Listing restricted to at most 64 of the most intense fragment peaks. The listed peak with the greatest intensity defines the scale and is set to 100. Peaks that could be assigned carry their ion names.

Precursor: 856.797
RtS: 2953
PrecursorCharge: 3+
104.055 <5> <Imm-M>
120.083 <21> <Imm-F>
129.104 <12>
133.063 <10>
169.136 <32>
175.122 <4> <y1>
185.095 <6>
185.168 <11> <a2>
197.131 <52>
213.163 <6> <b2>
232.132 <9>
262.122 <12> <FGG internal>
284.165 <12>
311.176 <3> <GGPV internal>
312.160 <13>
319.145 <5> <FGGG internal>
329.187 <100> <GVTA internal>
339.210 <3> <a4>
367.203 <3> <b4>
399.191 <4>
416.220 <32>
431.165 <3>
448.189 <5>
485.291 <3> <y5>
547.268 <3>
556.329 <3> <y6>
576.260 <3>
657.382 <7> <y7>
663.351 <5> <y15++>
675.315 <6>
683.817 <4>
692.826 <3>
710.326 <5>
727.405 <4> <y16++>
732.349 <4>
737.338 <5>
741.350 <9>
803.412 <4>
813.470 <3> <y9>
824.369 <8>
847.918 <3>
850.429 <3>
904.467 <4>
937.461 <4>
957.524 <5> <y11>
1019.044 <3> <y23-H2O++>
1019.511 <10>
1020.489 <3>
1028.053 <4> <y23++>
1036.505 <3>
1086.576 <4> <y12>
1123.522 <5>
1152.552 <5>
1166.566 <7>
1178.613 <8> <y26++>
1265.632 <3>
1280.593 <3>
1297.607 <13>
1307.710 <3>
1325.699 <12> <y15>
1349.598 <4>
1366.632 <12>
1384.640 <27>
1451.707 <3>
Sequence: VLGN[Ammonia-loss]FGGGSVLMKPAAEGSGVTAGGPVR (confidence 0.40); alternatively another sequence or form (confidence 0.60)

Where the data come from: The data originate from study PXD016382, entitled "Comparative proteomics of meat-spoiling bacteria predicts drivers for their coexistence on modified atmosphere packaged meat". Experimental condition: material: bacterial cells; medium: meat simulation medium; time: exponential growth phase. The protein sample was treated with trypsin for digestion. Note that the data were acquired on Q Exactive HF-X with HCD fragmentation.